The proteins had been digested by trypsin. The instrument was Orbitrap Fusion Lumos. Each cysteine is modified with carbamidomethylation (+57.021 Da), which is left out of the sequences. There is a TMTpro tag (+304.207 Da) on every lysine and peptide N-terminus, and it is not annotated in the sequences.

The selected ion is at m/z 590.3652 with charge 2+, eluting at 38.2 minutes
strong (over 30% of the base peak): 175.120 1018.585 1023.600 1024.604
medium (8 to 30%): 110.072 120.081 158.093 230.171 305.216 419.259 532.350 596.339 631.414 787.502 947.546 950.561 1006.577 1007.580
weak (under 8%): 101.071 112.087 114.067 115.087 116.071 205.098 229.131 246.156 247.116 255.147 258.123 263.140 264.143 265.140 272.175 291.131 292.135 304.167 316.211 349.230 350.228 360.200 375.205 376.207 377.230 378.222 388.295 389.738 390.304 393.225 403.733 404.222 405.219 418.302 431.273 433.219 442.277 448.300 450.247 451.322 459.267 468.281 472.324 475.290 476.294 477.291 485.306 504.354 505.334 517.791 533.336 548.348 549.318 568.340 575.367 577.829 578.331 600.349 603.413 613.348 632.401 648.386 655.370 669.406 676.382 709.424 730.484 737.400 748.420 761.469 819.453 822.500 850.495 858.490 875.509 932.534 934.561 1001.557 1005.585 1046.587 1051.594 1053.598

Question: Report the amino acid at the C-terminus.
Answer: Arginine, symbol R.

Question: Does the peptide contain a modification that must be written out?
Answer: The answer is no.

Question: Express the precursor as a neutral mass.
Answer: 1178.716 Da, where the mass equals 2 times (m/z − 1.00728).

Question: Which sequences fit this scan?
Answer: {"NIVVGFAR": 0.99}

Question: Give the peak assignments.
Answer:
ion	m/z
y1	175.12
y2	246.16
y3	393.23
y4	450.25
y5	549.32
y6	648.39
y7	761.47
b1	419.26
b2	532.35
b3	631.41
b4	730.48
b5	787.50
b6	934.56
y1-NH3	158.09
y2-NH3	229.13
y4-NH3	433.22
a2	504.35
a3	603.41
int VGF	304.17
int VGFA	375.21
imm(R-NH3)	112.09
imm(F)	120.08
whole tag	305.22

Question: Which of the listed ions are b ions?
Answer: b1, b2, b3, b4, b5 and b6.

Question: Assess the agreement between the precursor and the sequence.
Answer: Using the theoretical m/z of 590.3621, one obtains an error of +5.3 ppm.

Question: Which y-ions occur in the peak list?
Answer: y1, y2, y3, y4, y5, y6 and y7.

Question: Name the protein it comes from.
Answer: Propionyl-CoA carboxylase beta chain, mitochondrial (Pccb, Q99MN9), residues 341 to 348.